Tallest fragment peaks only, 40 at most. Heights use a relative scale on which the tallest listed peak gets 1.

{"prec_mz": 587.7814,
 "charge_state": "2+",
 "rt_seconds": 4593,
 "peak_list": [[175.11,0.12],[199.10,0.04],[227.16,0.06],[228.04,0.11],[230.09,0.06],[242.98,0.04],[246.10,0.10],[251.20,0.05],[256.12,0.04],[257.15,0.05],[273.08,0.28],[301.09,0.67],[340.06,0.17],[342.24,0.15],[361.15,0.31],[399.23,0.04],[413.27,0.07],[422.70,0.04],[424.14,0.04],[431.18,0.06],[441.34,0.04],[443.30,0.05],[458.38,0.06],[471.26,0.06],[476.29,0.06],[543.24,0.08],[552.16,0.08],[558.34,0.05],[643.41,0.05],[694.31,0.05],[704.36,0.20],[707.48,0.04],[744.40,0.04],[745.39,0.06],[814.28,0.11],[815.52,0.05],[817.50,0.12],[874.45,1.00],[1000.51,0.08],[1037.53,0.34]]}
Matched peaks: y1 = 175.11; a2 or y2-17 = 273.08; b2 = 301.09; b3-18 = 340.06; y3 = 361.15; a4 = 443.30; b4 = 471.26; y4 = 476.29; a5 = 558.34; y6 = 704.36; b7 = 814.28; y7 = 817.50; y8 = 874.45; b9 = 1000.51; y9 = 1037.53
Candidate: HYGIDLDADR
Chance of being right: 99%
Mods: none
Molecular formula: C50H75N15O18
Theoretical neutral mass: 1173.5415 Da
Bonds covered: 7 of 9
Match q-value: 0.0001
Residues whose order the peaks leave open: D5-L6, A8-D9

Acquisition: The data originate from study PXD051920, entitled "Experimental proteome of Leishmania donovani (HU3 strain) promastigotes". The origin of the sample is Leishmania donovani. Sample conditions: strain: HU3; material: promastigote cells; time: mid-logarithmic growth phase; medium: RPMI with 10% fetal bovine serum and hemin. Proteins were subjected to digestion with trypsin. Data acquired on LTQ Orbitrap Velos. MS2 resolution: low (0.5 m/z tolerance).